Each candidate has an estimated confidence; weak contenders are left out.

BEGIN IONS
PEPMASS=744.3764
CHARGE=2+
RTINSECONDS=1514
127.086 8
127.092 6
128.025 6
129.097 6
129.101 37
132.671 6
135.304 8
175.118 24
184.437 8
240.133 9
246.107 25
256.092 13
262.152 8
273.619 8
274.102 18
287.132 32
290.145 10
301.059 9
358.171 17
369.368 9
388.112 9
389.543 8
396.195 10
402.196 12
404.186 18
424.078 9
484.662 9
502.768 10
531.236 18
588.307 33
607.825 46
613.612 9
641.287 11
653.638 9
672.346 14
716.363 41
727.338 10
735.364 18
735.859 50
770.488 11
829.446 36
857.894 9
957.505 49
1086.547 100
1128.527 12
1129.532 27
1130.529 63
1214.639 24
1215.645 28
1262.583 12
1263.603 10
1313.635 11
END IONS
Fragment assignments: 175.118 [y1], 290.145 [y2], 404.186 [y3], 588.307 [y5], 716.363 [y6], 829.446 [y7], 957.505 [y8], 1086.547 [y9], 1214.639 [y10], 607.825 [y10^2], 672.346 [y11^2], 274.102 [b2], 402.196 [b3], 531.236 [b4], 1313.635 [b11], 256.092 [b2-H2O], 641.287 [b5-H2O], 246.107 [a2], 735.364 [precursor-H2O^2], 735.859 [precursor-NH3^2], 1215.645 [y10 M+1]
Match: [Carbamidomethyl]-SEKEQLQALNDR - 0.85
PTMs: carbamidomethylation on the N-terminus; Elemental formula: C60H102N20O24; Monoisotopic mass: 1486.7376 Da; Matched intensity: 60%; Bonds covered: 10 of 11; Protein match: Neurofilament heavy polypeptide (NEFH, P12036); Protein's organism: Homo sapiens; Measured neutral mass: 1486.738 Da

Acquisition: Source species: Homo sapiens. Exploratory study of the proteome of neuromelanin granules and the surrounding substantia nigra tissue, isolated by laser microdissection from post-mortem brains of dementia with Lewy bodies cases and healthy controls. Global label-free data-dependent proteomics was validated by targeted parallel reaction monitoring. Protease used: trypsin. The peptide ions were fragmented by HCD; the mass spectrometer was Orbitrap Fusion Lumos.